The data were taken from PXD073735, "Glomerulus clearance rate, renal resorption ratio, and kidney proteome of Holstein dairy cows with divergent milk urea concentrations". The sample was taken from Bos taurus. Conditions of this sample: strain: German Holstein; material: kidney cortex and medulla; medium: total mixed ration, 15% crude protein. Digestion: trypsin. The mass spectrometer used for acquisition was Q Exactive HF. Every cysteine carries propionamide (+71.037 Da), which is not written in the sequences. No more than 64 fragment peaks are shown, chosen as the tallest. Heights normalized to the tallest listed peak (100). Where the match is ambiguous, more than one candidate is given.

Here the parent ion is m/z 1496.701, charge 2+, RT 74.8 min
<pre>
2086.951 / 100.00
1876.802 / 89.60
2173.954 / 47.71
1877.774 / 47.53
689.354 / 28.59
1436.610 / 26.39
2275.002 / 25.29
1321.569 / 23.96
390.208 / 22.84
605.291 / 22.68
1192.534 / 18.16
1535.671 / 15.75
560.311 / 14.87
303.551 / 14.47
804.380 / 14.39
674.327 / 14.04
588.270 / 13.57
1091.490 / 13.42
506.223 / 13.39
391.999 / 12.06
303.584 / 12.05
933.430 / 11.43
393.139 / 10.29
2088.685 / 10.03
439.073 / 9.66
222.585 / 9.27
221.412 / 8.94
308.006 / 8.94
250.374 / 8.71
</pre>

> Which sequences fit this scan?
{"VLDNYLTSPLPDEVDETSAEDEGISQR": 0.99}

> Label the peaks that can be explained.
y3 at 390.208, internal-DNY at 393.139, internal-LDNY at 506.223, y5 at 560.311, b5-NH3 at 588.270, b5 at 605.291, y6 at 689.354, y7 at 804.380, y8 at 933.430, y10 at 1091.490, y11 at 1192.534, y12 at 1321.569, y13 at 1436.610, y14 at 1535.671, y17 at 1876.802, y19 at 2086.951, y20 at 2173.954, y21 at 2275.002

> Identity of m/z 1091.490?
m/z 1091.490 is labelled y10, which refers to the last 10 residues (SAEDEGISQR), charge 1+.

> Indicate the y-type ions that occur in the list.
y3, y5, y6, y7, y8, y10, y11, y12, y13, y14, y17, y19, y20 and y21.